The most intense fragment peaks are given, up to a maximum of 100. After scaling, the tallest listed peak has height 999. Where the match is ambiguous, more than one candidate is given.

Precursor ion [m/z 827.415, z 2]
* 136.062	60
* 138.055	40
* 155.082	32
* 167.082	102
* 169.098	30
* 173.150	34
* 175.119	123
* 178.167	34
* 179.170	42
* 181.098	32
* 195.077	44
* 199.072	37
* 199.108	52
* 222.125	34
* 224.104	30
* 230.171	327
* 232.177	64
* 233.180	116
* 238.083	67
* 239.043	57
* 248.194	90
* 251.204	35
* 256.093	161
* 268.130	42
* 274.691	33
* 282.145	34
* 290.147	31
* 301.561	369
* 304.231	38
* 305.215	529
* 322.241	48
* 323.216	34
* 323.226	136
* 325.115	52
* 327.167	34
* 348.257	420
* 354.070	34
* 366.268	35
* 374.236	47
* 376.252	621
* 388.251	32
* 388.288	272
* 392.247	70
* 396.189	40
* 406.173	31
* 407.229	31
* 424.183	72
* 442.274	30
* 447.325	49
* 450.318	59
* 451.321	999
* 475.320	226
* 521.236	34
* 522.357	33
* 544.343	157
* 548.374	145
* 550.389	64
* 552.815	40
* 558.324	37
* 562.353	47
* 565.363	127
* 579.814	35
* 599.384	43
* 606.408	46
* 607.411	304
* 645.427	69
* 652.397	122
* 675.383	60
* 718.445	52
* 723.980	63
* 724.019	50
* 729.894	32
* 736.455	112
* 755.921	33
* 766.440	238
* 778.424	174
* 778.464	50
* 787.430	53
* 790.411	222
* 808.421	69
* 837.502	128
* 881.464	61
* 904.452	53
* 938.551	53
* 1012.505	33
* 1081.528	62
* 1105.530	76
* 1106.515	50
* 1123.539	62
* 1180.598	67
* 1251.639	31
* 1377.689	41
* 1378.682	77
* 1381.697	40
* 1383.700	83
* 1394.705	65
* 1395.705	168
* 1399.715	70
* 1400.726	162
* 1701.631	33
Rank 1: [+304.2071]-AVS[+79.9663]MDNSNK[+304.2071], probability 99%
Modifications: a TMTpro tag on the N-terminus, phosphorylation on S3 and a TMTpro tag on K9
Bond coverage: 8 of 8
Protein: Forkhead box protein O3 (Foxo3, Q9WVH4)
Protein positions: 250-258
Protein's organism: Mus musculus
Fragment assignments: {"305.215": "whole tag", "348.257": "a1", "376.252": "b1", "447.325": "a2", "451.321": "y1", "475.320": "b2", "544.343": "b3-H3PO4", "565.363": "y2", "652.397": "y3", "675.383": "b4-H3PO4", "766.440": "y4", "778.424": "precursor-H3PO4(2+)", "790.411": "b5-H3PO4", "881.464": "y5", "904.452": "b6-H3PO4", "1012.505": "y6", "1081.528": "y7-H3PO4", "1105.530": "b8-H3PO4", "1180.598": "y8-H3PO4"}

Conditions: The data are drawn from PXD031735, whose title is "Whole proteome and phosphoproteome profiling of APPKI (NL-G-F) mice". Organism(s): Mus musculus. The sample: material: brain. The sample was digested using trypsin. Instrument: Q Exactive HF; fragmentation: HCD.